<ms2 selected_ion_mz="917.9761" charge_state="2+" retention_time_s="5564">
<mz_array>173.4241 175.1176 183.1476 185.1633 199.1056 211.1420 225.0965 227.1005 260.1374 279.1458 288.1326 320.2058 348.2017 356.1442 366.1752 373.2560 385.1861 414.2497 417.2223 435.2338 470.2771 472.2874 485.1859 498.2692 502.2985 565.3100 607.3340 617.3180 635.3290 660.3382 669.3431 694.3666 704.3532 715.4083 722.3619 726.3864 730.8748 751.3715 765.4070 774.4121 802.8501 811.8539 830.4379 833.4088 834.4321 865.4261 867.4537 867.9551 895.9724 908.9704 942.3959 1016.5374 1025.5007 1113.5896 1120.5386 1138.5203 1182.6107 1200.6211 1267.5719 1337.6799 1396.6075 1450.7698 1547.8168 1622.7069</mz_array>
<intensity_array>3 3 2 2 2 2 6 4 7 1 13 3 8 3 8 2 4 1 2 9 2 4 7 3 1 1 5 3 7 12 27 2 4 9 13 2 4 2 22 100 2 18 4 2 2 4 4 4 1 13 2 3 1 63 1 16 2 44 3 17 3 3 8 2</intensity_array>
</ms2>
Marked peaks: y1 at 175.12; y3 at 373.26; y4 at 502.30; y6 at 715.41; y7 at 830.44; y9 at 1016.54; y10 at 1113.59; y11 at 1200.62; y12 at 1337.68; y12^2 at 669.34; y13 at 1450.77; y14 at 1547.82; y14^2 at 774.41; y15^2 at 867.45; b2 at 288.13; b3 at 385.19; b4 at 498.27; b5 at 635.33; b6 at 722.36; b10 at 1120.54; y11-H2O at 1182.61; y12-H2O^2 at 660.34; y14-H2O^2 at 765.41; b5-H2O at 617.32; b6-H2O at 704.35; a2 at 260.14; a4 at 470.28; a5 at 607.33; a6 at 694.37; p-H2O^2 at 908.97; internal-PL-CO at 183.15; internal-PL at 211.14; internal-HS at 225.10; internal-PLH at 348.20; internal-PLHS at 435.23; y15^2 iso1 at 867.96
Peptide candidates: {"TWPLHSPSVDNVEVVR": "near certain, 99%"}
Elemental formula: C82H127N23O25; Theoretical neutral mass: 1833.9373 Da; Intensity explained: 81%; Backbone bonds with an ion: 12 of 15

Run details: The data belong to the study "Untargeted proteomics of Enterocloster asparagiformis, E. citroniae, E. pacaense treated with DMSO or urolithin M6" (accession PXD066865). Experimental condition: material: cell lysate; treatment: vehicle (DMSO); time: 4 h. The proteins were cleaved with trypsin. MS/MS acquired on Orbitrap Fusion.